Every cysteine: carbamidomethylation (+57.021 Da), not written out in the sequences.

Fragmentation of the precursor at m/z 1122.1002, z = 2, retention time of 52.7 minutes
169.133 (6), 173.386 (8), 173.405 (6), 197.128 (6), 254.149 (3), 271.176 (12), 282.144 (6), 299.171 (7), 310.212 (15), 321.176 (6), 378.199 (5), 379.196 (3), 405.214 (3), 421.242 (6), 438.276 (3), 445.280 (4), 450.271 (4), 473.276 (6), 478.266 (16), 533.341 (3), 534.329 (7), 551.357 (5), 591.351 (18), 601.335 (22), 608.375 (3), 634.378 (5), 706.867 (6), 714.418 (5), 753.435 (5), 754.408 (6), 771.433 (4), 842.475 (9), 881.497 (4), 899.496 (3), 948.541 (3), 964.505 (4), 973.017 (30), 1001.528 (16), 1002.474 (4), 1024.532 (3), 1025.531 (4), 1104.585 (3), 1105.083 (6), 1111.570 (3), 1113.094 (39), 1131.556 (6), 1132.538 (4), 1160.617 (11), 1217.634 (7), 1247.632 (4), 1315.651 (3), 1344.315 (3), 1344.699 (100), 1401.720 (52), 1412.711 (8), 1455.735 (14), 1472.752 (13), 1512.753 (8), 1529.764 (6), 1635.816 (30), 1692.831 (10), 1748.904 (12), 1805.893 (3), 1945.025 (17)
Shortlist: no confident match
Precursor neutral mass: 2242.186 Da

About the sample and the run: The sample analysed here came from Ferrimicrobium acidiphilum DSM 19497. The sample: run type: fraction series; strain: DSM 19497; material: cells; fraction: basic reverse phase fraction 12. Cleavage enzyme: trypsin. Fragmentation was carried out by HCD, with Orbitrap Fusion as the instrument.